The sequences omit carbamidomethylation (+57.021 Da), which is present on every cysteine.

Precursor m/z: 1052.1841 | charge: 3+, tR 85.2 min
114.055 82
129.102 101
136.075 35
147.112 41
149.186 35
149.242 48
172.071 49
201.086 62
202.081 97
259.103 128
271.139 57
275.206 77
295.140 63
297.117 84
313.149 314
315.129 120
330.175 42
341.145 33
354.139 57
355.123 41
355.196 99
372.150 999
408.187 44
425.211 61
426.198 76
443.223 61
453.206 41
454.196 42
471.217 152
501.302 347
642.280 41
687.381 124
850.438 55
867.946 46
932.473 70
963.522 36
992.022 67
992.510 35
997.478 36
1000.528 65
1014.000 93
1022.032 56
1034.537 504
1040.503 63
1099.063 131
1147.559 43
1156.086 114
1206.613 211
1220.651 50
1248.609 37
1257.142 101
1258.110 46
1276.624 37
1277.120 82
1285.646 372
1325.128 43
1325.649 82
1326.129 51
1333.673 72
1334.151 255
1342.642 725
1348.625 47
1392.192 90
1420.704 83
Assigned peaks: 114.055 b1 | 129.102 y1-H2O | 136.075 Imm-Y | 147.112 y1 | 172.071 NG internal | 201.086 b2 | 202.081 SN internal | 259.103 SNG internal | 271.139 NGV internal | 275.206 y2 | 297.117 b3-H2O | 315.129 b3 | 354.139 b4-H2O | 355.123 b4-NH3 | 355.196 PEK internal | 372.150 b4 | 443.223 a5 | 453.206 b5-H2O | 454.196 b5-NH3 | 471.217 b5 | 501.302 y4 | 642.280 b7 | 687.381 y5 | 850.438 y6 | 867.946 y14²⁺ | 932.473 y15²⁺ | 963.522 y7 | 1014.000 y16²⁺ | 1099.063 y18²⁺ | 1147.559 y19-NH3²⁺ | 1156.086 y19²⁺ | 1206.613 y20²⁺ | 1220.651 y9 | 1248.609 y21-NH3²⁺ | 1257.142 y21²⁺ | 1276.624 y22-H2O²⁺ | 1277.120 y22-NH3²⁺ | 1285.646 y22²⁺ | 1333.673 y23-H2O²⁺ | 1334.151 y23-NH3²⁺ | 1342.642 y23²⁺ | 1392.192 y24²⁺ | 1420.704 y25²⁺
Rank 1: (ac)-ASNGVNGTTNGLYEATNLDKELYWPEKK
P(correct): 99%
Mods: acetylation on the N-terminus
Explained intensity: 76%
Bonds covered: 20 of 27
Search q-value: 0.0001
Source protein: NAD-dependent epimerase/dehydratase domain-containing protein (AXG93_464s1100, A0A176WQI7)

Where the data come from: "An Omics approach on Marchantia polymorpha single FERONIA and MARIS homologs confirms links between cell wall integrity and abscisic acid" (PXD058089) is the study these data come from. The sample was sourced from Marchantia polymorpha. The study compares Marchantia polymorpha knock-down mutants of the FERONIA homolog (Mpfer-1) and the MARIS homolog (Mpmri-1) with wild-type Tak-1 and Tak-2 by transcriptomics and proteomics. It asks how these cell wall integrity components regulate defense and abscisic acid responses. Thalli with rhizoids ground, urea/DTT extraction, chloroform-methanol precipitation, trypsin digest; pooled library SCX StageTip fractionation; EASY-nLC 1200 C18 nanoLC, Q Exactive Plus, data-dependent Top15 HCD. The sample: run type: fraction series; material: thallus with rhizoids; pooled conditions: Tak-1, Tak-2, Mpfer-1, Mpmri-1; extract: strong cation exchange fractionation; fraction: SCX fraction 6. The digestion used trypsin. Fragmentation was carried out by HCD, with Q Exactive Plus as the instrument.